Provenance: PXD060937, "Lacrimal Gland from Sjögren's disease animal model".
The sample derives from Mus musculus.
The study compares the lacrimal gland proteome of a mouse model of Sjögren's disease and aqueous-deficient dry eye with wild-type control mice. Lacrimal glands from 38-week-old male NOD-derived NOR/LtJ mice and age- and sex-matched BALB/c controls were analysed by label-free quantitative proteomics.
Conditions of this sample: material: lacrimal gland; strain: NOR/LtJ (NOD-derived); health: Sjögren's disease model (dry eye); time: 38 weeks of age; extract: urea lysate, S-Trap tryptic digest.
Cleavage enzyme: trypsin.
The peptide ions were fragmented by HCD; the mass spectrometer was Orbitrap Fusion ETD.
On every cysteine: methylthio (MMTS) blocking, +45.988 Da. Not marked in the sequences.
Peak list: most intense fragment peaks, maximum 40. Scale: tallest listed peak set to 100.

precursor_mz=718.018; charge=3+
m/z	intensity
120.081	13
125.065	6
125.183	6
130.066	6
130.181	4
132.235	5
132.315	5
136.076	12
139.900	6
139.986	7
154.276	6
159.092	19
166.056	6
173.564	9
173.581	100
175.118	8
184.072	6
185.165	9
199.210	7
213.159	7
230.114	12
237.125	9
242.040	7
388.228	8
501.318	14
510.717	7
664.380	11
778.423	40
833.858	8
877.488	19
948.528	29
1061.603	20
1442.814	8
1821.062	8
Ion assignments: y1 +R = 175.118; y4 +AAA = 388.228; y5 +L = 501.318; y6 +Y = 664.380; y7 +N = 778.423; y8 +V = 877.488; y9 +A = 948.528; y10 +I = 1061.603; imm(F) = 120.081; imm(Y) = 136.076; imm(W) = 159.092
Likeliest peptide: EANFEENWAIAVNYLAAAR (good, 90%)
Formula: C97H142N26O30
Calculated monoisotopic mass: 2151.0385 Da
Explained intensity: 43%
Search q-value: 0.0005
Measured neutral mass: 2151.032 Da
Residues the ladder does not order: E1-A9